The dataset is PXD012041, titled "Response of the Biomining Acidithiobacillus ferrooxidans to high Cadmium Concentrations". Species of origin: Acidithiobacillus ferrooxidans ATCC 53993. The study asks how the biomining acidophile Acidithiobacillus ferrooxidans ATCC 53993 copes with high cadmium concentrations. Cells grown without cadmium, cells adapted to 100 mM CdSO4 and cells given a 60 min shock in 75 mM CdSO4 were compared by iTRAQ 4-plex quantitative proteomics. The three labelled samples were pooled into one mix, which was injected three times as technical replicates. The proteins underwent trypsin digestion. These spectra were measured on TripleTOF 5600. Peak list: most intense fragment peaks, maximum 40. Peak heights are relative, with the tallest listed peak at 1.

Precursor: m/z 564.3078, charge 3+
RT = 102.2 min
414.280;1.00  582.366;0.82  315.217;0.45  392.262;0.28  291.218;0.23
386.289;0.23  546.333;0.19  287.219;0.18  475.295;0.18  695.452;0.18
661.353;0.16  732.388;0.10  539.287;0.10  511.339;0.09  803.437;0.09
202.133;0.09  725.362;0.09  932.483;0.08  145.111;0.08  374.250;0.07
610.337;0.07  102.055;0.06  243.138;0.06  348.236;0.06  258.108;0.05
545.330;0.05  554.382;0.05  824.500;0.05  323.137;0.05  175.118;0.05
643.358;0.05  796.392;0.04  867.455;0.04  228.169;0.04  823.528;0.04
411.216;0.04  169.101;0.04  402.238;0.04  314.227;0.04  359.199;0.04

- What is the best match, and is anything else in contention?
  [iTRAQ4plex]-GLVPAIEAADAM[Oxidation]TK[iTRAQ4plex], 99%

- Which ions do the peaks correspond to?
  414.280: b3+, 582.366: b5+, 315.217: b2+, 392.262: y2+, 291.218: y1+, 386.289: a3+, 546.333: y4-CH4SO+, 287.219: a2+, 695.452: b6+, 539.287: y3+, 511.339: b4+, 803.437: y7-CH4SO+, 202.133: b1+, 725.362: y5+, 932.483: y8-CH4SO+, 374.250: y2-H2O+, 610.337: y4+, 102.055: immonium E, 258.108: int(AAD), 554.382: a5+, 824.500: b7+, 796.392: y6+